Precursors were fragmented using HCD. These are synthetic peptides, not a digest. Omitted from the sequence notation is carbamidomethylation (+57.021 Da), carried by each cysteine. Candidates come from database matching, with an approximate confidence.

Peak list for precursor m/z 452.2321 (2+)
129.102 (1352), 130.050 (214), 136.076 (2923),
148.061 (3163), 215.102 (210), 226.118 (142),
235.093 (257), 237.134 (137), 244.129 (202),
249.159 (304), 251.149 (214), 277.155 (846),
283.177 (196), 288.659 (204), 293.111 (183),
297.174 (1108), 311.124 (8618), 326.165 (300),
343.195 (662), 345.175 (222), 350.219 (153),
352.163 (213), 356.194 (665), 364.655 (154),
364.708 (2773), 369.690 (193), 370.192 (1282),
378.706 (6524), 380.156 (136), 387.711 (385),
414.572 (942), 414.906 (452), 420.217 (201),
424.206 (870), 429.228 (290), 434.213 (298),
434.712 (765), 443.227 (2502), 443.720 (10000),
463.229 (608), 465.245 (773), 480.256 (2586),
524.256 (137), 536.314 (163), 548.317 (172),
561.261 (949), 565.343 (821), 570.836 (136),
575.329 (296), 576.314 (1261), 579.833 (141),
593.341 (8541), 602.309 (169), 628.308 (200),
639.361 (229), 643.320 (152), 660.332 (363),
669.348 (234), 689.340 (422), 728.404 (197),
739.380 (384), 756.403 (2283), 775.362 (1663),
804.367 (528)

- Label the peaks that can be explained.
  y1-H2O: 130.050
imm Y: 136.076
y1: 148.061
internal DV: 215.102
b2-H2O: 226.118
internal VH: 237.134
b2: 244.129
internal IY-CO: 249.159
internal HI: 251.149
internal IY: 277.155
b5-NH3 2+: 288.659
y2-H2O: 293.111
b5 2+: 297.174
y2: 311.124
b3: 343.195
internal VHI: 350.219
internal DVH: 352.163
b6-NH3 2+: 370.192
b6 2+: 378.706
y3: 424.206
p-H2O 2+: 443.227
p-NH3 2+: 443.720
b4-NH3: 463.229
internal DVHI: 465.245
b4: 480.256
y4: 561.261
a5: 565.343
b5-H2O: 575.329
b5-NH3: 576.314
b5: 593.341
y5: 660.332
a6: 728.404
b6-NH3: 739.380
b6: 756.403
y6: 775.362

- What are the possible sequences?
  * KDVHIYE (prob. 99%)

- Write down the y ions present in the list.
  y1, y2, y3, y4, y5 and y6.